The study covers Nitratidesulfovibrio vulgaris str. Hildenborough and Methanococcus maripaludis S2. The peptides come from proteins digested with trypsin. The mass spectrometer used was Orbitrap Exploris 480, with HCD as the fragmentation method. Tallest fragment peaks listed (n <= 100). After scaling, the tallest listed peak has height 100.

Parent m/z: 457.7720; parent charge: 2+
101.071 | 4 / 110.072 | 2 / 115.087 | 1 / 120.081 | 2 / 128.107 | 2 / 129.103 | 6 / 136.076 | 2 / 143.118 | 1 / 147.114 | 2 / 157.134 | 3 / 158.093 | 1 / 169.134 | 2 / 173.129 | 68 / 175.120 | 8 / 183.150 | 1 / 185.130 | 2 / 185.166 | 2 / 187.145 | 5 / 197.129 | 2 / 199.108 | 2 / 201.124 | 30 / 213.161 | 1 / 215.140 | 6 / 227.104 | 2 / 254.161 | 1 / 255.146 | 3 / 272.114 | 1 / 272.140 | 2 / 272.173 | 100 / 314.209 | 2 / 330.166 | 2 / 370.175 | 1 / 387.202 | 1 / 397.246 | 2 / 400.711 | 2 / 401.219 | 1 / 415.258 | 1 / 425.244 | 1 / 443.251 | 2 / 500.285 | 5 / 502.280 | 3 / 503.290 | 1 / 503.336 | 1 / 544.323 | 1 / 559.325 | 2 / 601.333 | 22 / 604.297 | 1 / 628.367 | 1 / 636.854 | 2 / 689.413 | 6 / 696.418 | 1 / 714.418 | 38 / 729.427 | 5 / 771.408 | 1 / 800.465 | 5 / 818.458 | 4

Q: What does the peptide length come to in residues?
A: Number of residues: 8.

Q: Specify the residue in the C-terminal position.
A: R, arginine.

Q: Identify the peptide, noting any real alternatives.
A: TVITIDPR
Confidence in the match: almost certain, 99%

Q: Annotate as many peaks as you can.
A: 158.093: y1-NH3, 173.129: a2, 175.120: y1, 185.166: int. VI-CO, 187.145: int. IT-CO, 197.129: int. IT-H2O, 201.124: b2, 213.161: int. VI, 215.140: int. IT, 254.161: y2-H2O, 255.146: y2-NH3, 272.173: y2, 314.209: b3, 330.166: int. TID, 370.175: y3-NH3, 387.202: y3, 397.246: b4-H2O, 415.258: b4, 443.251: int. ITID, 500.285: y4, 601.333: y5, 714.418: y6

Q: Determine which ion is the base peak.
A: That peak, m/z 272.173, is y2: the last 2 residues (PR), charge 1+.

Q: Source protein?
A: Formylmethanofuran dehydrogenase subunit B (H0S71_07555, A0A8T3W962, Methanococcus maripaludis), residues 184 to 191 (shared; other genes: 4).